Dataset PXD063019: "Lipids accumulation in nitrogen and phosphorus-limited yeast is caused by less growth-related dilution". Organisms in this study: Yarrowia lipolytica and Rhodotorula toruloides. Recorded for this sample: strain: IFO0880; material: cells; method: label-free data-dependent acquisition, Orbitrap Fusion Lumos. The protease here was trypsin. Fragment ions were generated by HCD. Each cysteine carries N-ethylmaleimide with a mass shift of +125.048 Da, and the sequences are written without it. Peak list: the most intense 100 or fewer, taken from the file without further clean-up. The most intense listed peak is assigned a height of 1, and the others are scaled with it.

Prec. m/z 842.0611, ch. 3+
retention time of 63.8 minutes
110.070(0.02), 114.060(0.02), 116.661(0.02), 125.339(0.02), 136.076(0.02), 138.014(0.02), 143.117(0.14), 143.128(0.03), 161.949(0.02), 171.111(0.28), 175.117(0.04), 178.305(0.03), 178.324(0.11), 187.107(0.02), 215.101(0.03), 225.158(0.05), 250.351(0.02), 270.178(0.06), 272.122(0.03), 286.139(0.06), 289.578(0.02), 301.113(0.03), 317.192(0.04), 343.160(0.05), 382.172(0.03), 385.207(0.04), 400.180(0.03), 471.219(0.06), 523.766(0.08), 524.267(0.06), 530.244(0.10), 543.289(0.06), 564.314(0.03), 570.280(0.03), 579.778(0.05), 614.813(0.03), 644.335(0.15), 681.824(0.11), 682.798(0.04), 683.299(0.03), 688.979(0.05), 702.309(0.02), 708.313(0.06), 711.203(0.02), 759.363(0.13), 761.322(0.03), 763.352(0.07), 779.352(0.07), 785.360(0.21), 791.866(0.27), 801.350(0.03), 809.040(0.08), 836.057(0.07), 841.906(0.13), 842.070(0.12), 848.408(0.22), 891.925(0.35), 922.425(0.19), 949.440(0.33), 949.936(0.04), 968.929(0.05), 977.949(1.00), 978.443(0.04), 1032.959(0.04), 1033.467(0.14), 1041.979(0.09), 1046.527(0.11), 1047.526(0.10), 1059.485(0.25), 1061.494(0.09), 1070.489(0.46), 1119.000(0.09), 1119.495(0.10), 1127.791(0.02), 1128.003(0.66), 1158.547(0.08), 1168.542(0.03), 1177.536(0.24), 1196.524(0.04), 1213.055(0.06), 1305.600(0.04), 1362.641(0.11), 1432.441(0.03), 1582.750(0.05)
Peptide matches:
- VAVDGQGN(deam)SLGYGFVHYDTPEAAR 99%
Mods: deamidation on N8 | Chemical formula: C111H162N30O38 | Mass error: -2.0 ppm | Matched intensity: 80% | Backbone bonds with an ion: 20 of 23 | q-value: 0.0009 | Precursor neutral mass: 2523.161 Da | Stretches of unproven order: G13-F14, P20-E21
Identified fragments: 175.117 y1, 317.192 y3, 543.289 y5, 644.335 y6, 759.363 y7, 922.425 y8, 1059.485 y9, 530.244 y9++, 1158.547 y10, 579.778 y10++, 1362.641 y12, 681.824 y12++, 763.352 y13++, 791.866 y14++, 848.408 y15++, 891.925 y16++, 949.440 y17++, 977.949 y18++, 1041.979 y19++, 1070.489 y20++, 1128.003 y21++, 1177.536 y22++, 785.360 y22+++, 1213.055 y23++, 809.040 y23+++, 171.111 b2, 270.178 b3, 385.207 b4, 570.280 b6, 1033.467 y19-NH3++, 1061.494 y20-H2O++, 1119.000 y21-H2O++, 1168.542 y22-H2O++, 143.117 a2, 836.057 parent-H2O+++, 187.107 internal-VD-CO, 215.101 internal-VD, 272.122 internal-VDG, 286.139 internal-AVD, 301.113 internal-DGQ, 343.160 internal-AVDG, 400.180 internal-VDGQ, 110.070 immonium H, 136.076 immonium Y, 949.936 y17++ iso1, 978.443 y18++ iso1, 1119.495 y21-H2O++ iso1